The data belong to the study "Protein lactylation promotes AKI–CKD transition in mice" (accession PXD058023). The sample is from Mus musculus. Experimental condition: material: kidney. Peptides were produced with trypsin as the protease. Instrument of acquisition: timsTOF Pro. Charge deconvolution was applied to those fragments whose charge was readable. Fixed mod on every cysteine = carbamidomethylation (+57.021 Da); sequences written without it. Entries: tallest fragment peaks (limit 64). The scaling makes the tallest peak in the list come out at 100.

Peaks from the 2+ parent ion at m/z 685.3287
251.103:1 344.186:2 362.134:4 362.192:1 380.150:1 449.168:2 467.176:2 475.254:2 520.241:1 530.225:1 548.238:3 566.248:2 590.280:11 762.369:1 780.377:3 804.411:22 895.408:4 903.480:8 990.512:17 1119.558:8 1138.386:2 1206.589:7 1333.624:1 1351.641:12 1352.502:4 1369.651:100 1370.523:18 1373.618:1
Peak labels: y4 (475.254), y5 +D (590.280), y6 +K(hib) (804.411), y7 +V (903.480), y8 +S (990.512), y9 +E (1119.558), y10 +S (1206.589), b2 +YS (251.103), b3 +E (380.150), b4 +S (467.176), b5 +V (566.248), b6 +K(hib) (780.377), b7 +D (895.408), b3-H2O (362.134), b4-H2O (449.168), b5-H2O (548.238), b6-H2O (762.369), precursor (1369.651)
Proposed sequence: YSESVK(hib)DAQEK (fairly confident, 90%)
Explained intensity: 82%
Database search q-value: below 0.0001
From protein: Tropomyosin beta chain (Tpm2, P58774)
Observed mass: 1368.643 Da